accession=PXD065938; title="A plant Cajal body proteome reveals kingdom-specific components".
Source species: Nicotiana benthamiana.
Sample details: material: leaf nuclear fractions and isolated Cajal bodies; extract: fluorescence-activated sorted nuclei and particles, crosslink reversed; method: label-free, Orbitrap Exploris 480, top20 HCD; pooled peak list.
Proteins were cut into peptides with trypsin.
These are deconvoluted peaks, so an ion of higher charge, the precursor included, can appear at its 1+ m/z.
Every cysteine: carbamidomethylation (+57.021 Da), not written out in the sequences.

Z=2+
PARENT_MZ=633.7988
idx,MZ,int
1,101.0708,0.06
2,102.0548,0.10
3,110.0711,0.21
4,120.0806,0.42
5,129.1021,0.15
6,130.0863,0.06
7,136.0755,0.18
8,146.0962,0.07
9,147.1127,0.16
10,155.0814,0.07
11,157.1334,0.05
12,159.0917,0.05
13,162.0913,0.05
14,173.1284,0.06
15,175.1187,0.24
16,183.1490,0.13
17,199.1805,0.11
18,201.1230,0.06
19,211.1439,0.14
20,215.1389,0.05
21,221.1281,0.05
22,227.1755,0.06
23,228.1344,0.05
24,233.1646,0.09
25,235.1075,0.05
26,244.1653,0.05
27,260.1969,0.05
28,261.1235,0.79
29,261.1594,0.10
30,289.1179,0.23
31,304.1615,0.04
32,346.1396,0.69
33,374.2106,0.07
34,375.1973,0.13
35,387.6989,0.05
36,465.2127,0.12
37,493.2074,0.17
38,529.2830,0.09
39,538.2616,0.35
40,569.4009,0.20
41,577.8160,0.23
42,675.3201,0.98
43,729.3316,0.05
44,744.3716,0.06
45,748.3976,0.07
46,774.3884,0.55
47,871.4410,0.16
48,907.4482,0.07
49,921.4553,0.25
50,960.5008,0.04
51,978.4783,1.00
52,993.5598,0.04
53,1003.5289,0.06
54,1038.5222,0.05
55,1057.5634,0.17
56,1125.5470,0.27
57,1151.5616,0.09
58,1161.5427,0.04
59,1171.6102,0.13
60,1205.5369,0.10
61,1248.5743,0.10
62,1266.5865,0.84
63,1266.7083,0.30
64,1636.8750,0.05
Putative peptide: (+26)-DFGFVHYAER
Chance of being right: 90%
Lower-ranked matches: none in contention
Mods: an acetaldehyde adduct on the N-terminus; Precursor mass error: +0.1 ppm; Matched intensity: 67%; Cleavages seen: 9 of 9; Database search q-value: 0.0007; Observed mass: 1265.583 Da; Residues whose order the peaks leave open: none
Fragment ions:
ion	m/z
imm. E	102.0548
imm. H	110.0711
imm. F	120.0806
imm. Y	136.0755
y1	175.1187
int. YA	235.1075
a2	261.1235
b2	289.1179
y2	304.1615
b3	346.1396
y3	375.1973
y6 2+	387.6989
a4	465.2127
b4	493.2074
y4	538.2616
y5	675.3201
b6	729.3316
y6	774.3884
y7	921.4553
y8	978.4783
y9	1125.5470
prec	1266.5865